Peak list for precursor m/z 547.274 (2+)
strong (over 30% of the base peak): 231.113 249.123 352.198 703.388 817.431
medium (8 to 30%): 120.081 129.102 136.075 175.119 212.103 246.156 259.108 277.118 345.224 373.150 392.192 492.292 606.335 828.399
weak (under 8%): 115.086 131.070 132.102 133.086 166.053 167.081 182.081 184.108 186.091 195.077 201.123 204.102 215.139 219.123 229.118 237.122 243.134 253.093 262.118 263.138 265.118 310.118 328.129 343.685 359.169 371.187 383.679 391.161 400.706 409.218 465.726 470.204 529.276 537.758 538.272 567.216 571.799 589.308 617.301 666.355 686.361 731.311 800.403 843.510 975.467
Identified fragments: 175.119 [y(1)]; 246.156 [y(2)]; 345.224 [y(3)]; 492.292 [y(4)]; 606.335 [y(5)]; 703.388 [y(6)]; 352.198 [y(6)++]; 817.431 [y(7)]; 409.218 [y(7)++]; 277.118 [b(2)]; 391.161 [b(3)]; 589.308 [y(5)-NH3]; 686.361 [y(6)-NH3]; 343.685 [y(6)-NH3++]; 800.403 [y(7)-NH3]; 400.706 [y(7)-NH3++]; 259.108 [b(2)-H2O]; 373.150 [b(3)-H2O]; 470.204 [b(4)-H2O]; 731.311 [b(6)-H2O]; 249.123 [a(2)]; 538.272 [prec-H2O++]; 184.108 [internal NP-CO]; 212.103 [internal NP]; 262.118 [internal FN]; 359.169 [internal FNP]; 529.276 [internal PNFVA]; 120.081 [immonium F]
Proposed sequence: EFNPNFVAR [0.99]
PTMs: none; Elemental formula: C50H72N14O14; Explained intensity: 71%; Protein: Multifunctional methyltransferase subunit TRM112-like protein (TRMT112, Q9UI30); Protein's organism: Homo sapiens; Precursor neutral mass: 1092.533 Da; Order not shown by the fragments: E1-F2

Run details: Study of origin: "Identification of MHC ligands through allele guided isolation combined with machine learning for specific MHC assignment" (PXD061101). Taxonomy: Homo sapiens. Sample details: strain: LP-1; material: cell line MHC class I immunopeptides; extract: 50% acetonitrile C18 elution. Enzyme: none (no digestion step). Instrument and fragmentation method: Q Exactive, HCD.